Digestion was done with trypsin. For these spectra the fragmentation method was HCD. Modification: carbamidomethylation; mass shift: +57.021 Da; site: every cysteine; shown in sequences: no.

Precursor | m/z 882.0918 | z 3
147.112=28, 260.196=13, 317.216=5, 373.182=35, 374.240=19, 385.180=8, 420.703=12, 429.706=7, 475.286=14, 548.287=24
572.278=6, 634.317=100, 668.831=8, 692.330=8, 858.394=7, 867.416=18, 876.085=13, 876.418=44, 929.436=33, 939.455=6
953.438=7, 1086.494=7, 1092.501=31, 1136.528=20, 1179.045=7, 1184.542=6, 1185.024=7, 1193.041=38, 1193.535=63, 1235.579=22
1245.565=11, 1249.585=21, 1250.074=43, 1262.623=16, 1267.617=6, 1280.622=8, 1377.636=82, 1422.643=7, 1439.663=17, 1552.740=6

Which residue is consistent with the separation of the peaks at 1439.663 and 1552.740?
Gap of 113.077 observed, consistent with residue mass 113.084 for leucine or isoleucine (L/I).

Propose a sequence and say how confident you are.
{"RTDAQNTAAYIGN[Deamidated]GDRAETYTGGLK": "99%"}

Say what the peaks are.
147.112 = y(1), 260.196 = y(2), 317.216 = y(3), 374.240 = y(4), 475.286 = y(5), 548.287 = y(10)^2, 1267.617 = y(12), 634.317 = y(12)^2, 1439.663 = y(14), 1552.740 = y(15), 1136.528 = y(22)^2, 373.182 = b(3), 572.278 = b(5), 858.394 = b(8), 429.706 = b(8)^2, 929.436 = b(9), 1092.501 = b(10), 1262.623 = b(12), 1377.636 = b(13), 953.438 = b(18)^2, 1193.041 = b(23)^2, 1249.585 = b(24)^2, 1422.643 = y(14)-NH3, 1235.579 = y(24)-H2O^2, 385.180 = b(7)-H2O^2, 420.703 = b(8)-H2O^2, 1245.565 = b(12)-NH3, 1184.542 = b(23)-NH3^2, 876.085 = precursor-H2O^3, 876.418 = precursor-NH3^3, 1193.535 = b(23)^2 isotope

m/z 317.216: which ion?
The peak at m/z 317.216 is assigned to y(3), which represents the last 3 residues (GLK), charge 1+.

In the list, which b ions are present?
b3, b5, b8, b9, b10, b12, b13, b18, b23 and b24.